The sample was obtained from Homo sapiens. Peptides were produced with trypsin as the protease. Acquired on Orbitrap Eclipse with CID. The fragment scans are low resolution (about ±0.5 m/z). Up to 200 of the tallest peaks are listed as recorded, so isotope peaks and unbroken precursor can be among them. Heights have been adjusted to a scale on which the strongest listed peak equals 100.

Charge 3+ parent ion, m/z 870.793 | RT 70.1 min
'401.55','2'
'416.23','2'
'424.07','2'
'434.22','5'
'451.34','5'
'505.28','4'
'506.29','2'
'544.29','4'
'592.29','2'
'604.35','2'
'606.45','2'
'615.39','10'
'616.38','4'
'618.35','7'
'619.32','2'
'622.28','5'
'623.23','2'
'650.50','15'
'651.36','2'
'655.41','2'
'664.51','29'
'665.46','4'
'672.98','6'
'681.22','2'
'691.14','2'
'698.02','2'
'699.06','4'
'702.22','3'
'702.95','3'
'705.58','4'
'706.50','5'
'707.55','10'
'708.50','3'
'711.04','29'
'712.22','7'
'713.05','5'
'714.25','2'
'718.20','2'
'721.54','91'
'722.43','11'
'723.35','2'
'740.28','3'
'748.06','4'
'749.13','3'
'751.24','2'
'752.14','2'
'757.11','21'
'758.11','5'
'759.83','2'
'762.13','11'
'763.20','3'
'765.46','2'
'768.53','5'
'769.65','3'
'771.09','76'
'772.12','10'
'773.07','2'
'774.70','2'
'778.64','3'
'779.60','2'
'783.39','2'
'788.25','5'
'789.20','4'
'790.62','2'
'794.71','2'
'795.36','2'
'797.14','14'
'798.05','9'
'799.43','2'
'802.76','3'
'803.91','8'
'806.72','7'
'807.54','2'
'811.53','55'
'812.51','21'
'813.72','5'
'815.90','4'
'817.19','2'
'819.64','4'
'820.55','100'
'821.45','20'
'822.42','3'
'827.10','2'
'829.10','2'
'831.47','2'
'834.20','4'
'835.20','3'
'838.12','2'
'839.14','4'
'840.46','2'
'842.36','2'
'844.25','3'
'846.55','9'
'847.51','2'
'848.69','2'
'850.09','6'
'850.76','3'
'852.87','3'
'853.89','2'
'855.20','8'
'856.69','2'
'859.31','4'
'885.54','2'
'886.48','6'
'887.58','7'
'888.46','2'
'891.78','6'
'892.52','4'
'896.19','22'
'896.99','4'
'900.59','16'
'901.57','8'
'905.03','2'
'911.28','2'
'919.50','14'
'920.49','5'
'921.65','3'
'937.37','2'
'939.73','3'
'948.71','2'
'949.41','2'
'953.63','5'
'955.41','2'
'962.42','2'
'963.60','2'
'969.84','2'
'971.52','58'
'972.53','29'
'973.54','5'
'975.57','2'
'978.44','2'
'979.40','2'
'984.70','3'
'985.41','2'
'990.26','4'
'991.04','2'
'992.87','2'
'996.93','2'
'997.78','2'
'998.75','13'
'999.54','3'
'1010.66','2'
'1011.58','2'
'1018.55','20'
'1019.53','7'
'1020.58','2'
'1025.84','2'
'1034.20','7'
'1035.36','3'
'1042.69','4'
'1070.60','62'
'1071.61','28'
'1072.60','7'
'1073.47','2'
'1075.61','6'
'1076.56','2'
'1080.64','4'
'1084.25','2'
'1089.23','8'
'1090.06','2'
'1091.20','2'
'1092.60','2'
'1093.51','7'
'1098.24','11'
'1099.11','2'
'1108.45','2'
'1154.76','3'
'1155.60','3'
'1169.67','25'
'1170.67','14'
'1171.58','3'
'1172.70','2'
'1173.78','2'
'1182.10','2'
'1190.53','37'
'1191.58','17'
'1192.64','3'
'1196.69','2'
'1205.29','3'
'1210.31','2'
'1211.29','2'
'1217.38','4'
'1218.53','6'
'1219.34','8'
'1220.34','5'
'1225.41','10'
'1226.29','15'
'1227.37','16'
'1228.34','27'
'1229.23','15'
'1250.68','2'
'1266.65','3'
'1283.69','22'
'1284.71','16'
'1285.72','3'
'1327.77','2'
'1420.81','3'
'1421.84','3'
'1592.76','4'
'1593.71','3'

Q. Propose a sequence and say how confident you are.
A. [TMTpro]-EALSDVVGDHNVVC[Carbamidomethyl]PVAQLAGR (confidence 0.99)

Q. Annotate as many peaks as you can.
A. y4 (416.23); y5 (544.29); y6 (615.39); y8 (811.53); y9 (971.52); y10 (1070.60); y11 (1169.67); y12 (1283.69); y13 (1420.81); y13++ (711.04); y15 (1592.76); y15++ (797.14); y16++ (846.55); y17++ (896.19); b1 (434.22); b2 (505.28); b3 (618.35); b6 (919.50); b7 (1018.55); b8 (1075.61); b10 (1327.77); b10++ (664.51); b11++ (721.54); b12++ (771.09); b14++ (900.59); b16++ (998.75); b18++ (1098.24); b12-H2O++ (762.13); b13++ or b5 (820.55); b20++ or b9 (1190.53); y6 isotope (616.38); b3 isotope (619.32); y8 isotope (812.51); b6 isotope (920.49); y9 isotope (972.53); b7 isotope (1019.53); y10 isotope (1071.61); b8 isotope (1076.56); y11 isotope (1170.67); y12 isotope (1284.71); y13 isotope (1421.84); y15 isotope (1593.71)

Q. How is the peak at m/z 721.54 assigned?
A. The ion b11++ accounts for m/z 721.54: the first 11 residues (EALSDVVGDHN), charge 2+.